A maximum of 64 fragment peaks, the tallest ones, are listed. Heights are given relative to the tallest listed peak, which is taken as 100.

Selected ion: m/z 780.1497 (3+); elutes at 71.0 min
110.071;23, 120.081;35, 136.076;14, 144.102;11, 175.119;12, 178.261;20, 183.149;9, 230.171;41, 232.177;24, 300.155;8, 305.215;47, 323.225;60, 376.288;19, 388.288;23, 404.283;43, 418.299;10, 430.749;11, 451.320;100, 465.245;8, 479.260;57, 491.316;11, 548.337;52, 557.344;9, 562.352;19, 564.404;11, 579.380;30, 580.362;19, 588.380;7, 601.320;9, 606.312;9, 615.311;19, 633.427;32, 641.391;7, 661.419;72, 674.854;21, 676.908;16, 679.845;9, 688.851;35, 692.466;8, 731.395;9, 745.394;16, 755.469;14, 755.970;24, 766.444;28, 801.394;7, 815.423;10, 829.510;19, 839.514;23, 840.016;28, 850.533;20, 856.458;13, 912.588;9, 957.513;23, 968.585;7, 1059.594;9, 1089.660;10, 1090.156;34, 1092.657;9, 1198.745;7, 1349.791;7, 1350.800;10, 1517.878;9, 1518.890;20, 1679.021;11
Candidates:
* (tmtpro)-VSGIPAPTLK(tmtpro)WEK(tmtpro) | 99%
Monoisotopic mass: 2337.4242 Da
Backbone bonds with an ion: 9 of 12
Precursor neutral mass: 2337.427 Da
Order not shown by the fragments: P5-A6, P7-L9
Ion assignments: 305.215 [cleaved tag] | 376.288 [a1] | 404.283 [b1] | 451.320 [y1] | 491.316 [b2] | 548.337 [b3] | 562.352 [y2-H2O] | 580.362 [y2] | 633.427 [a4] | 661.419 [b4] | 755.469 [y7^2+] | 755.970 [y7^2+ isotope] | 766.444 [y3] | 829.510 [b6] | 839.514 [y9^2+] | 840.016 [y9^2+ isotope] | 912.588 [int. PAPTLK(tmtpro)] | 1198.745 [y4]

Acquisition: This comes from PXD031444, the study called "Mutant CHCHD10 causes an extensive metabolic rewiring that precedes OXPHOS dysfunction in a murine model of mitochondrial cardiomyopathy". The sample is from Mus musculus. Sample conditions: material: heart. Protease used: trypsin. Fragmentation: HCD; instrument: Orbitrap Fusion Lumos.